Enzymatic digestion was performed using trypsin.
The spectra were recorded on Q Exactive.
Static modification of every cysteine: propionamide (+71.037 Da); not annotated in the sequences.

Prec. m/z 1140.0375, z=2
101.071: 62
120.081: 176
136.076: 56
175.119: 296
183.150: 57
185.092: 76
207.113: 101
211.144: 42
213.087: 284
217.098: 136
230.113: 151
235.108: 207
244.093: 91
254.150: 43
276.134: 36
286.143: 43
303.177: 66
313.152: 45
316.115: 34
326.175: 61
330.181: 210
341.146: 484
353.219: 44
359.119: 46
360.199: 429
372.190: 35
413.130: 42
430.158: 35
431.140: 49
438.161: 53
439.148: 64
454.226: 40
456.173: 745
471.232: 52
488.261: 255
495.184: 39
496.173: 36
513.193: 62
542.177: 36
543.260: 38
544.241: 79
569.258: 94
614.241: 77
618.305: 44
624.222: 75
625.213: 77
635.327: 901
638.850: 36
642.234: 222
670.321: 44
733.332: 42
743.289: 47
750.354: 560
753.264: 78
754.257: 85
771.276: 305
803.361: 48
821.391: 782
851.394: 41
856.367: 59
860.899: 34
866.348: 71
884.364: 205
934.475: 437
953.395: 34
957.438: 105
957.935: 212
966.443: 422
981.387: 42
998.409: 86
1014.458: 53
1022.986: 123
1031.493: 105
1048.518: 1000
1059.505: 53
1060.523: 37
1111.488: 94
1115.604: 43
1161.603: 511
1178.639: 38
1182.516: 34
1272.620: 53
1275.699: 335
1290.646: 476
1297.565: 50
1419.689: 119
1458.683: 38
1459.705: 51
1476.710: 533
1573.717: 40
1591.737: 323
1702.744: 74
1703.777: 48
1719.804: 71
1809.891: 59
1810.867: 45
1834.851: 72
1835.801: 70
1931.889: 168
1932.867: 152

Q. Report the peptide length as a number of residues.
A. It contains 20 residues.

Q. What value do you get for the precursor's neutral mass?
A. The calculation (m/z − 1.00728) × 2 returns 2278.060 Da.

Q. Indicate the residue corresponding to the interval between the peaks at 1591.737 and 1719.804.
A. The observed gap, 128.067, agrees with the residue mass of glutamine (Q), 128.059.

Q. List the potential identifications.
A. FSLPDQDGEEINLADFQGQR
Assignment confidence: 99%

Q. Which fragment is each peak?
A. 101.07 -> imm(Q), 120.08 -> imm(F), 175.12 -> y1+, 183.15 -> internal-LP-CO, 185.09 -> internal-PD-CO, 207.11 -> a2+, 211.14 -> internal-LP, 213.09 -> internal-PD, 217.10 -> b2-H2O+, 235.11 -> b2+, 244.09 -> internal-DQ, 276.13 -> internal-FQ, 303.18 -> y2+, 316.12 -> internal-GEE, 330.18 -> b3-H2O+, 341.15 -> internal-PDQ, 359.12 -> internal-DQD, 360.20 -> y3+, 430.16 -> internal-QDGE, 431.14 -> internal-DGEE, 456.17 -> internal-PDQD, 471.23 -> y4-NH3+, 488.26 -> y4+, 513.19 -> internal-PDQDG, 618.31 -> y5-NH3+, 635.33 -> y5+, 642.23 -> internal-PDQDGE, 670.32 -> b6-H2O+, 733.33 -> y6-NH3+, 750.35 -> y6+, 803.36 -> b7+, 821.39 -> y7+, 851.39 -> y15-H2O++, 934.48 -> y8+, 957.44 -> y17-H2O++, 957.94 -> y17-NH3++, 966.44 -> y17++, 1022.99 -> y18++, 1031.49 -> y9-NH3+, 1048.52 -> y9+, 1161.60 -> y10+, 1290.65 -> y11+, 1419.69 -> y12+, 1458.68 -> b13+, 1476.71 -> y13+, 1573.72 -> y14-H2O+, 1591.74 -> y14+, 1719.80 -> y15+, 1931.89 -> y17+

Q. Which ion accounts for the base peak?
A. m/z 1048.518 is labelled y9+, which refers to the last 9 residues (NLADFQGQR), charge 1+.

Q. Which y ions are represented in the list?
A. y1, y2, y3, y4, y5, y6, y7, y8, y9, y10, y11, y12, y13, y14, y15, y17 and y18.

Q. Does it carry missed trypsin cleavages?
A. Missed sites: 0.